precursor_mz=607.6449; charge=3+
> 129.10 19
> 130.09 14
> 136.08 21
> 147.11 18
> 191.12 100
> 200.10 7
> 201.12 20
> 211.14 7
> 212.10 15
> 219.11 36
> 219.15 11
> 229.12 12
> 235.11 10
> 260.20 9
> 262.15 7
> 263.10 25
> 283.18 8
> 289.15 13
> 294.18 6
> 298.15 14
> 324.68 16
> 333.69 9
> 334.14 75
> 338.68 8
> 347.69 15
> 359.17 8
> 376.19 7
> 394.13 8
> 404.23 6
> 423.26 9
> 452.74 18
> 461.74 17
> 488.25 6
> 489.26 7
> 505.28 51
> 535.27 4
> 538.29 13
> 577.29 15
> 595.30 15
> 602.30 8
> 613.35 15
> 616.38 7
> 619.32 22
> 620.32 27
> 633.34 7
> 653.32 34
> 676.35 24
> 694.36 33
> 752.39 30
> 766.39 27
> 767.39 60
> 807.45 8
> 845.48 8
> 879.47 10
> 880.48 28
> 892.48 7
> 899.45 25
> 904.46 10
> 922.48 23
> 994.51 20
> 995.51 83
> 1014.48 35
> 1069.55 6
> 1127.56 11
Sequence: EHRTAVLDFVDDYLK
Estimated probability: 99%
Runners-up: none
Mods: none
Molecular formula: C82H125N21O26
Precursor error: +1.3 ppm
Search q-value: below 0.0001
From protein: Syntaxin-18 (Stx18, Q8VDS8)
Position in protein: 129-143
Species: Mus musculus
Neutral mass: 1819.913 Da
Order taken from the database: E1-A5
Interpreted peaks: 129.10: y1-H2O, 130.09: y1-NH3, 136.08: Y immonium, 147.11: y1, 260.20: y2, 289.15: b5-H2O^2, 298.15: b5^2, 338.68: b6-H2O^2, 347.69: b6^2, 376.19: internal LDF, 394.13: internal DDY, 404.23: b7^2, 423.26: y3, 452.74: b8-H2O^2, 461.74: b8^2, 535.27: b9^2, 538.29: y4, 577.29: b5-H2O, 595.30: b5, 653.32: y5, 676.35: b6-H2O, 694.36: b6, 752.39: y6, 807.45: b7, 899.45: y7, 904.46: b8-H2O, 922.48: b8, 1014.48: y8, 1069.55: b9, 1127.56: y9
Probable co-eluting peptide: AFDLFNPNFK [z=2] - 219.11: b2, 294.18: y2, 334.14: b3, 505.28: y4, 619.32: y5, 766.39: y6, 994.51: y8

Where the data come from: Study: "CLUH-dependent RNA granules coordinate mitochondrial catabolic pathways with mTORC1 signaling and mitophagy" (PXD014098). Species: Mus musculus. Experimental condition: material: primary hepatocytes; genotype: liver-specific Cluh knockout. The enzyme used for digestion was trypsin. Instrument: Q Exactive, HCD.